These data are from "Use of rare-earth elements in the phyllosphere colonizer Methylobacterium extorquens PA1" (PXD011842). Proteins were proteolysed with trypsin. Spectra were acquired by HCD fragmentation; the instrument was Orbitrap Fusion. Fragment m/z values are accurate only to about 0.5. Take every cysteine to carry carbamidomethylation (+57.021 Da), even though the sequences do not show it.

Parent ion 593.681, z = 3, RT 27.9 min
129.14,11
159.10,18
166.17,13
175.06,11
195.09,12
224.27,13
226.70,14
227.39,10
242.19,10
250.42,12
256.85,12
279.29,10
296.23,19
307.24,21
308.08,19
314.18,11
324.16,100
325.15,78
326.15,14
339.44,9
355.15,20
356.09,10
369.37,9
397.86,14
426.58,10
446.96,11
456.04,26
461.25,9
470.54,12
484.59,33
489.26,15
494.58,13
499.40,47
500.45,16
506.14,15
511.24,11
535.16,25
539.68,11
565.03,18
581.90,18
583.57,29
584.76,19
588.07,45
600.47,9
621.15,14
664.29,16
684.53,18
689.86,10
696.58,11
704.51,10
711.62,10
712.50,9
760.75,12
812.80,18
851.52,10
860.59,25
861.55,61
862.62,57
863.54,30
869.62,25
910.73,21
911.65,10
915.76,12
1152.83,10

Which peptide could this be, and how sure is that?
RLVTLQTGPEGKPVQR (99%)

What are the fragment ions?
499.40 -> y4 | 588.07 -> parent-H2O³⁺ | 484.59 -> y9²⁺ | 583.57 -> b5 | 456.04 -> y8²⁺ | 535.16 -> y10²⁺ | 869.62 -> b8 | 910.73 -> y8 | 684.53 -> y6 | 500.45 -> y4 13C | 250.42 -> y4²⁺ | 470.54 -> b4 | 911.65 -> y8 13C | 426.58 -> b8-H2O²⁺ | 711.62 -> b6 | 1152.83 -> b11 | 689.86 -> b13²⁺ | 369.37 -> b3

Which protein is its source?
Succinate--CoA ligase [ADP-forming] subunit beta (mtkA, A0A1S1P402), residues 80 to 95.